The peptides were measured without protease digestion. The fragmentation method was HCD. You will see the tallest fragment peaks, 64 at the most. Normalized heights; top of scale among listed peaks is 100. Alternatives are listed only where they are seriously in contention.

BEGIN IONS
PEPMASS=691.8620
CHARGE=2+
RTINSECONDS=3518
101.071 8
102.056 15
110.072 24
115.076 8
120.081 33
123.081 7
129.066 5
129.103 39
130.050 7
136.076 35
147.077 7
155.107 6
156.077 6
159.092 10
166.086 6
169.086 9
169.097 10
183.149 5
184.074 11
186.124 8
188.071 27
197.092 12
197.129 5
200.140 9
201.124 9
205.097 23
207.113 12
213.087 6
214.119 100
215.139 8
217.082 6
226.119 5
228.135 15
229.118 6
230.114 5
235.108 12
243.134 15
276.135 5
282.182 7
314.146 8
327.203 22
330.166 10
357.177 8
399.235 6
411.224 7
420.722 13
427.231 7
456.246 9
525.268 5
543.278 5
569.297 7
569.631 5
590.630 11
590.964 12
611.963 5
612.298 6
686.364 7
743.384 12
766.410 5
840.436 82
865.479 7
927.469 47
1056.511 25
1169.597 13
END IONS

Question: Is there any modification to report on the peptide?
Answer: The answer is no.

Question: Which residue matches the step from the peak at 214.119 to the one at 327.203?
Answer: The residue mass of leucine or isoleucine (L/I) is 113.084, which matches the gap of 113.084.

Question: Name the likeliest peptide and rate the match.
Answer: VNLESPGPERVW (confidence 99%)

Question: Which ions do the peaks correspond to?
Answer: imm. E (102.056) | imm. W (159.092) | a2 (186.124) | b2-NH3 (197.092) | int NL-CO (200.140) | y1 (205.097) | b2 (214.119) | int LE-CO (215.139) | int ES (217.082) | int NL (228.135) | int LE (243.134) | b3 (327.203) | int LES (330.166) | int NLE (357.177) | y7++ (420.722) | b4 (456.246) | b5-H2O (525.268) | b5 (543.278) | y5 (686.364) | y6 (743.384) | y7 (840.436) | y8 (927.469) | y9 (1056.511) | y10 (1169.597)

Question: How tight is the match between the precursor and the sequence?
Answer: m/z (calc) = 691.8568; error = +7.5 ppm.

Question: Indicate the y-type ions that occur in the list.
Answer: y1, y5, y6, y7, y8, y9 and y10.

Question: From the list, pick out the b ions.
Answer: b2, b3, b4 and b5.

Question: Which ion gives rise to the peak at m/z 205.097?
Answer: The peak at m/z 205.097 is assigned to y1, which represents the last residue (W), charge 1+.